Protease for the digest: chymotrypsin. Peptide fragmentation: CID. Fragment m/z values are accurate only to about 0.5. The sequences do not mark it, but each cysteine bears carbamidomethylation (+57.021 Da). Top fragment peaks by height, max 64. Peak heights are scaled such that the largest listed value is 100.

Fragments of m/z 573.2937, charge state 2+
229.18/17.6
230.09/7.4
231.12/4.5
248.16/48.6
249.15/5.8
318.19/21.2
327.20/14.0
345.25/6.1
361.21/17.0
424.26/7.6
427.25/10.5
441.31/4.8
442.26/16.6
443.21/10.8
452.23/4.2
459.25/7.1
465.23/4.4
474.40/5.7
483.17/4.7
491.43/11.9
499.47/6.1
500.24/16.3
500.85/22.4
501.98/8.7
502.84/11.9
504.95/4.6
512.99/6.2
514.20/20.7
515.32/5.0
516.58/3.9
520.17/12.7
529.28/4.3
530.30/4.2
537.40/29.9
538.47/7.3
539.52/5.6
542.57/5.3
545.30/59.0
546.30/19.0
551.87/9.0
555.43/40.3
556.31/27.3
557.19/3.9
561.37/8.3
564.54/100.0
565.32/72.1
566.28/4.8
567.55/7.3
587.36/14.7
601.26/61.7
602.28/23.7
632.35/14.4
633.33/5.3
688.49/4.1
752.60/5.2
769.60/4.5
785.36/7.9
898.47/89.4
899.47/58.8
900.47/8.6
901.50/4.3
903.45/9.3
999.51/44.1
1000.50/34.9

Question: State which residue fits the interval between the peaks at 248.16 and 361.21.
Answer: Spacing 113.05 -> leucine or isoleucine (L/I), residue mass 113.08.

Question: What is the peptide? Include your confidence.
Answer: REDLSPSITQ
Probability: 0.99

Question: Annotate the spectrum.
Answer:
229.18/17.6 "?"
230.09/7.4 "?"
231.12/4.5 "?"
248.16/48.6 "y2"
249.15/5.8 "?"
318.19/21.2 "?"
327.20/14.0 "?"
345.25/6.1 "?"
361.21/17.0 "y3"
424.26/7.6 "?"
427.25/10.5 "?"
441.31/4.8 "?"
442.26/16.6 "?"
443.21/10.8 "?"
452.23/4.2 "?"
459.25/7.1 "?"
465.23/4.4 "?"
474.40/5.7 "?"
483.17/4.7 "?"
491.43/11.9 "?"
499.47/6.1 "?"
500.24/16.3 "b9^2"
500.85/22.4 "?"
501.98/8.7 "?"
502.84/11.9 "?"
504.95/4.6 "?"
512.99/6.2 "?"
514.20/20.7 "b4"
515.32/5.0 "b4 iso1"
516.58/3.9 "?"
520.17/12.7 "?"
529.28/4.3 "?"
530.30/4.2 "?"
537.40/29.9 "?"
538.47/7.3 "?"
539.52/5.6 "?"
542.57/5.3 "?"
545.30/59.0 "y5"
546.30/19.0 "y5 iso1"
551.87/9.0 "?"
555.43/40.3 "?"
556.31/27.3 "?"
557.19/3.9 "?"
561.37/8.3 "?"
564.54/100.0 "parent-H2O^2"
565.32/72.1 "?"
566.28/4.8 "?"
567.55/7.3 "?"
587.36/14.7 "?"
601.26/61.7 "b5"
602.28/23.7 "b5 iso1"
632.35/14.4 "y6"
633.33/5.3 "y6 iso1"
688.49/4.1 "?"
752.60/5.2 "?"
769.60/4.5 "?"
785.36/7.9 "b7"
898.47/89.4 "b8"
899.47/58.8 "b8 iso1"
900.47/8.6 "?"
901.50/4.3 "?"
903.45/9.3 "?"
999.51/44.1 "b9"
1000.50/34.9 "b9 iso1"

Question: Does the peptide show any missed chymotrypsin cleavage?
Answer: Missed cleavages: 1; C-terminal to L4.

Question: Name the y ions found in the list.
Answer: y2, y3, y5 and y6.

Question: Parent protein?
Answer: Nidogen-1 (NID1, P14543), residues 123 to 132.

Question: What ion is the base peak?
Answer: The ion parent-H2O^2 accounts for m/z 564.54: the whole peptide after loss of water.